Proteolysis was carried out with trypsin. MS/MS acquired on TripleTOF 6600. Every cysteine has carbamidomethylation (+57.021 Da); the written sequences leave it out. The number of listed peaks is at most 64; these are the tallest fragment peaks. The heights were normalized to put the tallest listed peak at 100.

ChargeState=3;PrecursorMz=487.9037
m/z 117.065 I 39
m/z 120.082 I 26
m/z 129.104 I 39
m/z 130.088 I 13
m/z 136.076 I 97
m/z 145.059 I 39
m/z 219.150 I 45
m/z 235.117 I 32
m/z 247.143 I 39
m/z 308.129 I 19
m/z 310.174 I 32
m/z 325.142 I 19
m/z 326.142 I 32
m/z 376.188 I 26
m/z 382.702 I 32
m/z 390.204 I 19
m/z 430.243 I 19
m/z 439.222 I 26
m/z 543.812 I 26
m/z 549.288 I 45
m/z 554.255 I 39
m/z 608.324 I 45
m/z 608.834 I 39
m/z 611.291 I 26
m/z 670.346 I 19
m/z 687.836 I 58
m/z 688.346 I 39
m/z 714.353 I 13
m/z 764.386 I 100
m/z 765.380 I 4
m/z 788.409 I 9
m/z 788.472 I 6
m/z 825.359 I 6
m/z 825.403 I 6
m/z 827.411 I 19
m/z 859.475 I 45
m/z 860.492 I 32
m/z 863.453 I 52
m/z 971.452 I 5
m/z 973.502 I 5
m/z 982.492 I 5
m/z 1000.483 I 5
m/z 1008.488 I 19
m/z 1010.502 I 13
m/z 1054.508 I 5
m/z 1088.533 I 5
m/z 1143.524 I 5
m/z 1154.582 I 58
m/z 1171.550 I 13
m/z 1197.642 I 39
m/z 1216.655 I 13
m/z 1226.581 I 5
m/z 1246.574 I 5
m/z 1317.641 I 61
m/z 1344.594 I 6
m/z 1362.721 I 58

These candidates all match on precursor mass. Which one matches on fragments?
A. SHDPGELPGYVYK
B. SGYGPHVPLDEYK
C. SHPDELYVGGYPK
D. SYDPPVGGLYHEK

Select B (SGYGPHVPLDEYK).

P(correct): 0.99
Annotated peaks:
117.065	a2
129.104	y1-H2O
130.088	y1-NH3
136.076	Imm-Y
145.059	b2
308.129	b3
310.174	y2
382.702	y6++
439.222	y3
549.288	y9++
554.255	y4
687.836	y12++
764.386	y6
863.453	y7
982.492	y8-H2O
1154.582	y10
1317.641	y11